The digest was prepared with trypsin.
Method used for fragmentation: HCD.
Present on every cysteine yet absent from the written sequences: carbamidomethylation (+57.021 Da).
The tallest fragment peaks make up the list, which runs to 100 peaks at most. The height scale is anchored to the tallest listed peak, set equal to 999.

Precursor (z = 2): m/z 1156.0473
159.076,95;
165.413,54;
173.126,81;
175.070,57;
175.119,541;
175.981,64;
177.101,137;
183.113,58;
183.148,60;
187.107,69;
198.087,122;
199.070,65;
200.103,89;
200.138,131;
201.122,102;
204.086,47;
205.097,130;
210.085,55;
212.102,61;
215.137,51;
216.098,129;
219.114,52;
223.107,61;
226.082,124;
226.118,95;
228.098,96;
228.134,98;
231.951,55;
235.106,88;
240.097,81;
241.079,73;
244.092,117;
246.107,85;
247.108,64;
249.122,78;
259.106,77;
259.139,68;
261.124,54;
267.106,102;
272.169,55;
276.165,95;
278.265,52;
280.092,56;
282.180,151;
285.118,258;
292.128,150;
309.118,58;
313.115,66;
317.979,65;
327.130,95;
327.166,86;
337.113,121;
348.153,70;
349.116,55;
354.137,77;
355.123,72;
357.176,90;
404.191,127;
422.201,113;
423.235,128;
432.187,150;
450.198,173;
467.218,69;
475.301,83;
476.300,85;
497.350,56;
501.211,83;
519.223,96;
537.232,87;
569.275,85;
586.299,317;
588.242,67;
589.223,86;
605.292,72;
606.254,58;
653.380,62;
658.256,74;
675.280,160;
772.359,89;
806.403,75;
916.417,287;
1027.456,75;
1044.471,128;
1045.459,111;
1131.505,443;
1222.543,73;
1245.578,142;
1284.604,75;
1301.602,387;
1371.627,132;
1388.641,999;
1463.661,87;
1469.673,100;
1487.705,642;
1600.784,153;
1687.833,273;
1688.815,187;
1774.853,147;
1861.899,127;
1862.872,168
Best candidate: SGTGFSSSIVSGLSQGSGEYFTR
Match confidence: very high
PTMs: none
Matched intensity: 61%
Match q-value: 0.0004
Ions assigned: 175.12 [y1], 276.17 [y2], 423.24 [y3], 586.30 [y4], 772.36 [y6], 916.42 [y8], 1044.47 [y9], 1131.51 [y10], 1301.60 [y12], 1388.64 [y13], 1487.71 [y14], 1600.78 [y15], 1687.83 [y16], 1774.85 [y17], 1861.90 [y18], 246.11 [b3], 450.20 [b5], 537.23 [b6], 259.14 [y2-NH3], 569.28 [y4-NH3], 1027.46 [y9-NH3], 1284.60 [y12-NH3], 1371.63 [y13-NH3], 228.10 [b3-H2O], 285.12 [b4-H2O], 432.19 [b5-H2O], 519.22 [b6-H2O], 606.25 [b7-H2O], 422.20 [a5], 159.08 [int. GT], 173.13 [int. SI-CO], 175.07 [int. SS], 177.10 [int. GF-CO], 183.11 [int. SI-H2O], 187.11 [int. VS], 198.09 [int. SQ-H2O], 201.12 [int. SI], 205.10 [int. GF], 216.10 [int. SQ], 235.11 [int. FS], 249.12 [int. FT], 292.13 [int. GFS]